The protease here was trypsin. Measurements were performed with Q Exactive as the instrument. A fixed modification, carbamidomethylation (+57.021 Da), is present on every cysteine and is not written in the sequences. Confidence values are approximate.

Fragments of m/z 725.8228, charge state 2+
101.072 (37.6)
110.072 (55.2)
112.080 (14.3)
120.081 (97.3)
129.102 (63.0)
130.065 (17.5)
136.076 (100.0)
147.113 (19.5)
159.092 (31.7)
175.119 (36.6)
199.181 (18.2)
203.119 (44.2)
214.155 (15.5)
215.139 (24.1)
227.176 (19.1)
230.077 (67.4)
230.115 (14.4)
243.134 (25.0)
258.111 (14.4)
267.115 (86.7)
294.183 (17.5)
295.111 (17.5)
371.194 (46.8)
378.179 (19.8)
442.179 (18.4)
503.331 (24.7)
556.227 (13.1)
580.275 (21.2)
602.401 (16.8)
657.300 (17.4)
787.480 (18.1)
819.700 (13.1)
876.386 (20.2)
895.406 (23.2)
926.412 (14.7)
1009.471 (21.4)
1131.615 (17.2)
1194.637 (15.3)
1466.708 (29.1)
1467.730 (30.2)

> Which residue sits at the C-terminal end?
K (lysine).

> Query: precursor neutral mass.
Taking the proton mass 1.00728 off the m/z and then multiplying by 2 gives 1449.631 Da.

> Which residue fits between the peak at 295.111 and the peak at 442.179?
The separation is 147.068, consistent with phenylalanine (F) at residue mass 147.068.

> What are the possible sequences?
M[Oxidation]FFNSVEGDNFK, probability 99%

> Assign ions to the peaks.
m/z 147.113: y1
m/z 294.183: y2
m/z 580.275: y5
m/z 895.406: y8
m/z 1009.471: y9
m/z 295.111: b2
m/z 442.179: b3
m/z 556.227: b4
m/z 129.102: y1-H2O
m/z 378.179: b3-CH4SO
m/z 267.115: a2
m/z 120.081: immonium F

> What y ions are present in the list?
y1, y2, y5, y8 and y9.